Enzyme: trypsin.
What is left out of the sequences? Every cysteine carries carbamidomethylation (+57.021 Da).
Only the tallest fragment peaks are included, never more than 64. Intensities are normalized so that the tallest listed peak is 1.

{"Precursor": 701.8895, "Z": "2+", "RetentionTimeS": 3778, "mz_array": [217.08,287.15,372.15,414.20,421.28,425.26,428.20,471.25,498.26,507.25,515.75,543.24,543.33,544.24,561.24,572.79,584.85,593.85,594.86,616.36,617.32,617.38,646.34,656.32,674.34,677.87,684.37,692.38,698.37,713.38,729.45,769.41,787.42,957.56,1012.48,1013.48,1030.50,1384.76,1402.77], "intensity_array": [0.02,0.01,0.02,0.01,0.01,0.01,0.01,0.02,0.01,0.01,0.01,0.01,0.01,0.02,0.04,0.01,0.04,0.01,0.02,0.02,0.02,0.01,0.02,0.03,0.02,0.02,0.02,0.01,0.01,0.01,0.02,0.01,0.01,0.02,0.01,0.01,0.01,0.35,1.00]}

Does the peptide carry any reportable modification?
No modification to report.

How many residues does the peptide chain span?
Residues: 12.

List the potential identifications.
ESTKDILENLLK, confident, 99%

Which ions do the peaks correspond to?
217.08 (b2) | 507.25 (b9-NH3(2+)) | 515.75 (b9(2+)) | 543.24 (b5-H2O) | 543.33 (y9(2+)) | 561.24 (b5) | 584.85 (y10-H2O(2+)) | 593.85 (y10(2+)) | 616.36 (y5) | 646.34 (a6) | 656.32 (b6-H2O) | 674.34 (b6) | 729.45 (y6) | 769.41 (b7-H2O) | 787.42 (b7) | 957.56 (y8) | 1012.48 (b9-H2O) | 1013.48 (b9-NH3) | 1030.50 (b9) | 1402.77 (parent)

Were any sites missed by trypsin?
Total missed: 1 (after K4).

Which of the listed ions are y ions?
y5, y6, y8, y9 and y10.

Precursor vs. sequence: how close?
Expected m/z 701.8930; deviation -5.0 ppm.

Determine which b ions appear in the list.
b2, b5, b6, b7 and b9.